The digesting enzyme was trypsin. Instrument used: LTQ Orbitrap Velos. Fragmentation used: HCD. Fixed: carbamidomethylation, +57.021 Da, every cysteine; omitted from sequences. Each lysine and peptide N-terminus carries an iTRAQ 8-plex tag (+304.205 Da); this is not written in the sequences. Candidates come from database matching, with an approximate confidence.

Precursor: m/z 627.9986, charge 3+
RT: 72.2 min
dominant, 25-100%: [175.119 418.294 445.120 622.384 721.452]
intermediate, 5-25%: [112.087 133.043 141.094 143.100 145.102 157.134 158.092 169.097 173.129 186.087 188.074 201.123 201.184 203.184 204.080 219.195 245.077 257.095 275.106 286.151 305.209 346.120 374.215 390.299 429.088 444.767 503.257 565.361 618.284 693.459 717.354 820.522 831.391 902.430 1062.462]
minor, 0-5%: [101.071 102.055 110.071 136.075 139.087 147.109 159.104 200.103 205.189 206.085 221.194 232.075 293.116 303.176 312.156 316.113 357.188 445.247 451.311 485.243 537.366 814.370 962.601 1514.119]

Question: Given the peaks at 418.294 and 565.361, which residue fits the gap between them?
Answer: Gap: 147.067 | Match: phenylalanine (F) | Residue mass: 147.068

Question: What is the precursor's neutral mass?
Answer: The calculation (m/z − 1.00728) × 3 returns 1880.974 Da.

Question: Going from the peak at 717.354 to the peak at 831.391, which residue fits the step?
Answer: A residue mass of 114.043, that of asparagine (N), matches the observed gap of 114.037.

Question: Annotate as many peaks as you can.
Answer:
| m/z | ion |
|---|---|
| 175.12 | y(1) +R |
| 303.18 | y(2) +Q |
| 374.22 | y(3) +A |
| 503.26 | y(4) +E |
| 618.28 | y(5) +D |
| 717.35 | y(6) +V |
| 831.39 | y(7) +N |
| 902.43 | y(8) +A |
| 1062.46 | y(9) +C |
| 418.29 | b(1) +L |
| 565.36 | b(2) +F |
| 622.38 | b(3) +G |
| 721.45 | b(4) +V |
| 820.52 | b(5) +V |
| 158.09 | y(1)-NH3 |
| 286.15 | y(2)-NH3 |
| 357.19 | y(3)-NH3 |
| 485.24 | y(4)-H2O |
| 814.37 | y(7)-NH3 |
| 390.30 | a(1) |
| 537.37 | a(2) |
| 693.46 | a(4) |
| 186.09 | internal AN |
| 200.10 | internal AQ |
| 204.08 | internal CA-CO |
| 232.08 | internal CA |
| 245.08 | internal DE |
| 316.11 | internal DEA |
| 346.12 | internal CAN |
| 101.07 | imm Q |
| 102.06 | imm E |
| 112.09 | imm R-NH3 |
| 133.04 | imm C(cam) |
| 305.21 | cleaved tag |

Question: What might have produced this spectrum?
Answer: LFGVVCANVDEAQR 99%

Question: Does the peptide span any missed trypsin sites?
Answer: None were missed.

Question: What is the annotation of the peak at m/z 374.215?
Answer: m/z 374.215 is due to y(3), that is, the last 3 residues (AQR), charge 1+.